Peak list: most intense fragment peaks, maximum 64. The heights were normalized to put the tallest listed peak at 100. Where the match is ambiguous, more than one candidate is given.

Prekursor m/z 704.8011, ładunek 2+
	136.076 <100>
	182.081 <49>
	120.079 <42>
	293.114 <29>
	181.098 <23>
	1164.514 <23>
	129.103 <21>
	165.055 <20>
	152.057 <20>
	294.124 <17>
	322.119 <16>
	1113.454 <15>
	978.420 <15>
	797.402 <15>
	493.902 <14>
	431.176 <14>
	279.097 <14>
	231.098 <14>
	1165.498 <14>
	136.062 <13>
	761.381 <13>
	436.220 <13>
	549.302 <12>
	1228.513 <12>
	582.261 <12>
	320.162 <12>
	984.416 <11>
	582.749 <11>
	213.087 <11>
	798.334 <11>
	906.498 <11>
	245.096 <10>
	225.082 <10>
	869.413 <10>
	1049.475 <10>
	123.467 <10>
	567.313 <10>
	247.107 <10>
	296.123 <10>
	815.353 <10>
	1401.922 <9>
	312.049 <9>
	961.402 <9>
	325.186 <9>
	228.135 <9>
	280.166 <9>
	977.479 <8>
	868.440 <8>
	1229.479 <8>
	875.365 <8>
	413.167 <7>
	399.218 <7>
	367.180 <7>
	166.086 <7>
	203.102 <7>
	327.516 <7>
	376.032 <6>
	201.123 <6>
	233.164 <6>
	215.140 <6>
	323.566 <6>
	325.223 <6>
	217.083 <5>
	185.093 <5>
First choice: M(+15.99)PWYKFDENY [0.99]
Mods: oxidation on M1
Mass error: +5.0 ppm
Bonds covered: 7 of 9
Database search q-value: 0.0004
Source protein: DNA dC->dU-editing enzyme APOBEC-3B (APOBEC3B, Q9UH17)
Protein's organism: Homo sapiens
Residues the ladder does not order: M1-P2, K5-F6
Assigned peaks: 120.079 is F immonium; 136.076 is Y immonium; 181.098 is b2-CH4SO; 182.081 is y1; 245.096 is b2; 279.097 is y2-NH3; 296.123 is y2; 413.167 is b3-H2O; 431.176 is b3; 582.749 is y8++; 798.334 is y6-NH3; 815.353 is y6; 869.413 is b6; 961.402 is y7-NH3; 978.420 is y7; 984.416 is b7; 1049.475 is b8-CH4SO; 1113.454 is b8; 1164.514 is y8

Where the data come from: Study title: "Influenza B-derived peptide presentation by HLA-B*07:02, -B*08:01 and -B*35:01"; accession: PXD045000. Organism: Homo sapiens. Conditions of this sample: strain: C1R.B*35:01; material: B-lymphoblastoid cells; genotype: transfected with HLA-B*35:01; treatment: uninfected; extract: HLA class I peptides immunopurified with W6/32 antibody; fraction: pool 6. Was there a digestion step? No, the peptides were measured without protease treatment. Instrument = Q Exactive.